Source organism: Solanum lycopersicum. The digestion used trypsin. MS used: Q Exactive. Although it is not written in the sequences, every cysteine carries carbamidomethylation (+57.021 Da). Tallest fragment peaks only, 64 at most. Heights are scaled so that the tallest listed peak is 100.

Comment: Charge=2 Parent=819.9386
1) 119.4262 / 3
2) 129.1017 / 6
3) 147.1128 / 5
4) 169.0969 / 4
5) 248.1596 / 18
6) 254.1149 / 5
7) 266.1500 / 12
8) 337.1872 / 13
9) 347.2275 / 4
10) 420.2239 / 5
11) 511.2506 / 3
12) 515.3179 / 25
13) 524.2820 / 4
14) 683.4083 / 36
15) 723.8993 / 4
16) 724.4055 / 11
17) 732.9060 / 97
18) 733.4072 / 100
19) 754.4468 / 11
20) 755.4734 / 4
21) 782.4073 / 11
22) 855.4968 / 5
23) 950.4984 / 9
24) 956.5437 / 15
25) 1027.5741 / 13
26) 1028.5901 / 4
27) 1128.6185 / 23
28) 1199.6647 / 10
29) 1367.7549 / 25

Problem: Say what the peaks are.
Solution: 147.1128 = y1 +K; 248.1596 = y2 +T; 347.2275 = y3 +V; 515.3179 = y5 +PA; 683.4083 = y7 +PA; 754.4468 = y8 +A; 855.4968 = y9 +T; 956.5437 = y10 +T; 1027.5741 = y11 +A; 1128.6185 = y12 +T; 1199.6647 = y13 +A; 1367.7549 = y15 +PA; 732.9060 = y16^2 +P; 511.2506 = b6; 129.1017 = y1-H2O; 723.8993 = y16-H2O^2; 254.1149 = b3-H2O; 169.0969 = int(PA); 266.1500 = int(PPA); 337.1872 = int(PPAA); 733.4072 = y16^2 iso1

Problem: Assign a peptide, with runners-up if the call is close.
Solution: SSPPAATATTAPAPAVTK [secure]

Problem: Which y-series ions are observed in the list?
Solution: y1, y2, y3, y5, y7, y8, y9, y10, y11, y12, y13, y15 and y16.

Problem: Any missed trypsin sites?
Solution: None were missed.

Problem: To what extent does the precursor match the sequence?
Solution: Error in ppm: +0.1 (calculated m/z 819.9385).

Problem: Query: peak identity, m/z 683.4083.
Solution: The peak at m/z 683.4083 is y7: the last 7 residues (PAPAVTK), charge 1+.